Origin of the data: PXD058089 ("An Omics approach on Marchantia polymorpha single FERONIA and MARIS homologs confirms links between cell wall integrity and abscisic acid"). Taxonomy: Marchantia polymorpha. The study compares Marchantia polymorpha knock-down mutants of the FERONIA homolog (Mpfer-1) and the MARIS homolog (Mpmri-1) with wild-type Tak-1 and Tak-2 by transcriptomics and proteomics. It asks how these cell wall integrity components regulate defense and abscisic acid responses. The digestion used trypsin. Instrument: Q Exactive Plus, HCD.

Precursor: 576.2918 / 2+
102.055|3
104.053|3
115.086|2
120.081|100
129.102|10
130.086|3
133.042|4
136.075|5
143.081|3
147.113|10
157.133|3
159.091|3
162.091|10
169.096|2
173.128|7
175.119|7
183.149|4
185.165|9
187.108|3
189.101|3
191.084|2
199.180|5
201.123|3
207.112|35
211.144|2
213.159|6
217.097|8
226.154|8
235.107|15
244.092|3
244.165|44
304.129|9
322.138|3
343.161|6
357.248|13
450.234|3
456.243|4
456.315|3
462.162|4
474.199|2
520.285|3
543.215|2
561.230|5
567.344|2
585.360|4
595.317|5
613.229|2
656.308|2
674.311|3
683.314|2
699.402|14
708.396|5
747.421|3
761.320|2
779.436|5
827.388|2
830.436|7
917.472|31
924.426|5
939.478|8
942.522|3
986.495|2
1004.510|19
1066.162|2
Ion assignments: 120.081 = immonium F, 244.165 = y2, 207.112 = a2, 917.472 = y8, 1004.510 = y9, 235.107 = b2, 699.402 = y6, 357.248 = y3, 147.113 = y1, 129.102 = y1-H2O, 185.165 = internal-VL-CO, 304.129 = b3-H2O, 226.154 = y2-H2O, 217.097 = b2-H2O, 830.436 = y7, 213.159 = internal-VL, 343.161 = internal-NEV, 462.162 = internal-SMNE, 183.149 = internal-LP-CO, 456.243 = internal-NEVL, 585.360 = y5, 450.234 = y8-H2O^2, 244.092 = internal-NE, 456.315 = y4, 322.138 = b3, 130.086 = y1-NH3, 102.055 = immonium E, 104.053 = immonium M, 474.199 = internal-MNEV, 211.144 = internal-LP, 567.344 = y5-H2O, 986.495 = y9-H2O
Assignment: FSSMNEVLPK (confident, 99%)
Modifications: none | Chemical formula: C51H82N12O16S | Precursor error: -0.2 ppm | Share of listed intensity explained: 76% | Backbone bonds with an ion: 9 of 9 | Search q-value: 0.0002 | Measured neutral mass: 1150.569 Da | Order not shown by the fragments: none